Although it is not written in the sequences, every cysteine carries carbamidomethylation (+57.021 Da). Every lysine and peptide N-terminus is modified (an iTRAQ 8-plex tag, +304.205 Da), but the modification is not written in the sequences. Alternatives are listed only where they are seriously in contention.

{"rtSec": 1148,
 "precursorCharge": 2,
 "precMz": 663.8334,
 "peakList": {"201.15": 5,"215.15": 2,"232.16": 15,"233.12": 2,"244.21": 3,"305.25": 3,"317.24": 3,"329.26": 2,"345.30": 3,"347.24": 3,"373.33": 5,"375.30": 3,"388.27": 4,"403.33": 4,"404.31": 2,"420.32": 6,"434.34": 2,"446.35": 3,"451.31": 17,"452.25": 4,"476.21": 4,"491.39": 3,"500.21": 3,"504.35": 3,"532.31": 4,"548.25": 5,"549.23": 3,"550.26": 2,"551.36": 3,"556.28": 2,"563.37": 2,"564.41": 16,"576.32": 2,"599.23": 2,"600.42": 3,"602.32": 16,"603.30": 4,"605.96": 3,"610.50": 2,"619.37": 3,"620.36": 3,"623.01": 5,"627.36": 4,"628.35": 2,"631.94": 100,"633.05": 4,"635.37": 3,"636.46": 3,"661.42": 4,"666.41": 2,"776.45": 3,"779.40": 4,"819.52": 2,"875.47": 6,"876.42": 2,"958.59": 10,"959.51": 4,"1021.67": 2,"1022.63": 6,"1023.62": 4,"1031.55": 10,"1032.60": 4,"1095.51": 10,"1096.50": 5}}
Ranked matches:
#1 M[Oxidation]VDLGSGDGR | 0.90
Modifications: oxidation on M1
Chemical formula: C46[13C]7H91N16[15N]O20S
Intensity explained: 17%
Bond coverage: 6 of 9
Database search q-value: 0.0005
Order not fixed by the main ion series: G5-G7, G9-R10
Annotation:
| m/z | ion |
|---|---|
| 215.15 | y2-NH3 |
| 232.16 | y2 |
| 347.24 | y3 |
| 548.25 | y6 |
| 551.36 | b2 |
| 661.42 | y7 |
| 666.41 | b3 |
| 776.45 | y8 |
| 779.40 | b4 |
| 875.47 | y9 |
| 876.42 | y9 isotope |
| 1095.51 | b8 |
| 1096.50 | b8 isotope |

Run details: The sample was taken from Rattus rattus. Protein digestion was performed with trypsin. Mass spectrometer LTQ Orbitrap Velos, fragmentation CID. Fragment tolerance: 0.5 m/z.